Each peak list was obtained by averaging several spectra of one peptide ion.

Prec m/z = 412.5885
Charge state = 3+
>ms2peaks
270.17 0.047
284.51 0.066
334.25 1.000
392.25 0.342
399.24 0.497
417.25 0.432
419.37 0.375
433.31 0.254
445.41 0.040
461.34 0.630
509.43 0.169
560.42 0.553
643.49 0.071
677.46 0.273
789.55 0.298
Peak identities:
789.55: y(7)
334.25: b(3) +VPH
560.42: b(5) +LL
Assignment: VPHLLPAFTLK
Conf.: 0.90
PTMs: none | Monoisotopic mass: 1234.7438 Da | Share of listed intensity explained: 37%

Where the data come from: In terms of species, the sample is from Zea mays. Spectra were acquired by HCD fragmentation. Fragments were measured at unit resolution, so match them within 0.5 m/z.